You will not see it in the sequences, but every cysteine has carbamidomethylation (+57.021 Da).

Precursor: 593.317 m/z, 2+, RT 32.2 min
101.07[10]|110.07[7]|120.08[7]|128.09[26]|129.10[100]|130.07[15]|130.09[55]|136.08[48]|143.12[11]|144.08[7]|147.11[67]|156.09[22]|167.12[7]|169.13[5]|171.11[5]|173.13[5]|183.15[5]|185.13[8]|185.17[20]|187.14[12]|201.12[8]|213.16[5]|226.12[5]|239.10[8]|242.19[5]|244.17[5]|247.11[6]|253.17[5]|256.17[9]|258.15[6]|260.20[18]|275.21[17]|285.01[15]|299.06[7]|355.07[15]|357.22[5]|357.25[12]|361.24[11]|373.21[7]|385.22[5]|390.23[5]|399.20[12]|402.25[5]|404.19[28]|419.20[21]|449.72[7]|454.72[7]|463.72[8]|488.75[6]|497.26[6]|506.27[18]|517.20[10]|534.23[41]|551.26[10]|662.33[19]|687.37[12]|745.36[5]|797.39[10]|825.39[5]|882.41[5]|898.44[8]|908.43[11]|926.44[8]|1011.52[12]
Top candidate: RFDDKYTLK
Chance of being right: 0.99
Matched intensity: 58% | Bonds covered: 6 of 8 | Protein: Signal peptidase complex subunit 2 (Spcs2, Q9CYN2) | Neutral mass: 1184.619 Da
Explained peaks: 120.08 -> imm(F) | 129.10 -> y(1)-H2O | 130.09 -> y(1)-NH3 | 136.08 -> imm(Y) | 147.11 -> y(1) | 242.19 -> y(2)-H2O | 260.20 -> y(2) | 361.24 -> y(3) | 404.19 -> b(6)-H2O++ | 419.20 -> b(3) | 454.72 -> b(7)-H2O++ | 463.72 -> b(7)++ | 506.27 -> y(8)-H2O++ | 517.20 -> b(4)-NH3 | 534.23 -> b(4) | 662.33 -> b(5) | 797.39 -> a(6) | 825.39 -> b(6) | 898.44 -> a(7) | 908.43 -> b(7)-H2O | 926.44 -> b(7) | 1011.52 -> y(8)-H2O

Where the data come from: Species: Mus musculus. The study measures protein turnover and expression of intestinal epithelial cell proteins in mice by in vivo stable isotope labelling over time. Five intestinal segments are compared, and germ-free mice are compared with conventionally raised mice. Proteolysis was carried out with trypsin. Fragmentation = HCD.